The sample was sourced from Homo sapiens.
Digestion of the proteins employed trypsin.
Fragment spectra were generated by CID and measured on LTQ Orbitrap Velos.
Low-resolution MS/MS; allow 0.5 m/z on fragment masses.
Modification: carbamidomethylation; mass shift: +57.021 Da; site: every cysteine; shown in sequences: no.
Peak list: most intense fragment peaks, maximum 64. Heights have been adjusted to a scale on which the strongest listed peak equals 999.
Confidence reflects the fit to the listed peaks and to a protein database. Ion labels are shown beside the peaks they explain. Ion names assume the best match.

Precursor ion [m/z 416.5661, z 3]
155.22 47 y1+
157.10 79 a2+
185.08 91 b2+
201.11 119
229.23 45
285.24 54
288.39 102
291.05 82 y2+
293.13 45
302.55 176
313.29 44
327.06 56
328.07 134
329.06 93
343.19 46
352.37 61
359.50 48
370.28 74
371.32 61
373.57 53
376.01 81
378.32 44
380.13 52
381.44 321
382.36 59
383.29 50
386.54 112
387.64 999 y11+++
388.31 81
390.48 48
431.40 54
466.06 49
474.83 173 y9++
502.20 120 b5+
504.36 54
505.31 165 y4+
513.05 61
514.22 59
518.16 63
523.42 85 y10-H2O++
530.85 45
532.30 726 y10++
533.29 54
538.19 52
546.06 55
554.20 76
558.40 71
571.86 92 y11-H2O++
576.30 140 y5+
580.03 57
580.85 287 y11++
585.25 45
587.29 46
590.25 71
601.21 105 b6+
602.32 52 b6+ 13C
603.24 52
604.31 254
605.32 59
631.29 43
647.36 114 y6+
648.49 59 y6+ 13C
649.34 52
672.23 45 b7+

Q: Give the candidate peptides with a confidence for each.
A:
1) SPDSDVAATLK(+8.01)K(+8.01) (very strong, 99%)

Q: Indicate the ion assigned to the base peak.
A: Ion y11+++ is the peak at m/z 387.64: the last 11 residues (PDSDVAATLKK), charge 3+.

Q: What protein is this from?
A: Eukaryotic translation initiation factor 5B (EIF5B, O60841), residues 767 to 778.